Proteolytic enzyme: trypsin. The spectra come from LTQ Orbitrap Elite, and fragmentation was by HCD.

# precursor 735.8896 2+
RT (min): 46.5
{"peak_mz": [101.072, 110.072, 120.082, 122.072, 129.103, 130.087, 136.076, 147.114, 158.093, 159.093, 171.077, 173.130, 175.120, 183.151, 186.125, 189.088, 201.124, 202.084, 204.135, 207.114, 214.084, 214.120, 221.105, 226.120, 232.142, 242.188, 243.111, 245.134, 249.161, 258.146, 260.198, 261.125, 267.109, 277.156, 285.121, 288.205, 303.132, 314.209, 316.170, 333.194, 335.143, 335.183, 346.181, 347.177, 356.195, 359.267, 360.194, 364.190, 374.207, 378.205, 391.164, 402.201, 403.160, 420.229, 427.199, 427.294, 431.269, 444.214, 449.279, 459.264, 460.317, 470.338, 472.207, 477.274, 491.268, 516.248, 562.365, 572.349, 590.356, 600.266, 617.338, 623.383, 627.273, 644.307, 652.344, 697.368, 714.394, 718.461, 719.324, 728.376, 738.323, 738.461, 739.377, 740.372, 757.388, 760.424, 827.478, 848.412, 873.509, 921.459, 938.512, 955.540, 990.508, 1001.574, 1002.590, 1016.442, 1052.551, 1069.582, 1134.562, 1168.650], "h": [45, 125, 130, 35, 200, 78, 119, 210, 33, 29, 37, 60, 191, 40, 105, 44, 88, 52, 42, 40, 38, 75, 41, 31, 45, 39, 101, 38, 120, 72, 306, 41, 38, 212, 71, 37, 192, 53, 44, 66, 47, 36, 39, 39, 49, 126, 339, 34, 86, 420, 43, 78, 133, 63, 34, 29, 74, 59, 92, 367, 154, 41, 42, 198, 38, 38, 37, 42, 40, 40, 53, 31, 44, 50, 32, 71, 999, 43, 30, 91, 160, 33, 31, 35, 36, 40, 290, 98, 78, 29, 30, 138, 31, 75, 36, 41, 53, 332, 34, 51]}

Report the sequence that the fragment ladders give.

Precursor m/z = 735.8896, charge = 2+, neutral mass = 1469.765 Da.

For the y series, read from the C-terminus and start from water plus a proton (19.018):
y1 175.120: +156.102 = R
y2 288.205: +113.085 = L/I
y 617.338: +329.133 = a gap, left open
y 714.394: +97.056 = P
y 827.478: +113.084 = L/I
y 955.540: +128.062 = Q
y 1069.582: +114.042 = N
y 1168.650: +99.068 = V
Remainder from the last y ion to MH+: 302.12 = a gap, left open

b ions, from the N-terminus, starting at a proton (1.007):
b2 189.088: +188.081 = possibly G + M, or S + T
b3 303.132: +114.044 = N
b4 402.201: +99.069 = V
b5 516.248: +114.047 = N
b6 644.307: +128.059 = Q
b7 757.388: +113.081 = L/I

Partial sequence: <188.081>NVNQLP<329.133>LR. Read L as L or I.

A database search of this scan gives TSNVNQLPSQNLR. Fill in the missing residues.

TS accounts for the 188.081 gap (calc. 188.080).
SQN accounts for the 329.133 gap (calc. 329.134).
Peptide mass: 1469.759 Da (calculated).

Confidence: 99%
Identified fragments:
714.394 → y(6)+
1069.582 → y(9)+
827.478 → y(7)+
303.132 → b(3)+
175.120 → y(1)+
955.540 → y(8)+
374.207 → a(4)+
402.201 → b(4)+
285.121 → b(3)-H2O+
697.368 → y(6)-NH3+
617.338 → y(5)+
1052.551 → y(9)-NH3+
1168.650 → y(10)+
644.307 → b(6)+
356.195 → internal NQL
101.072 → imm. Q
189.088 → b(2)+
627.273 → b(6)-NH3+
516.248 → b(5)+
171.077 → b(2)-H2O+
288.205 → y(2)+
757.388 → b(7)+
427.199 → internal PSQN
158.093 → y(1)-NH3+
739.377 → b(7)-H2O+
938.512 → y(8)-NH3+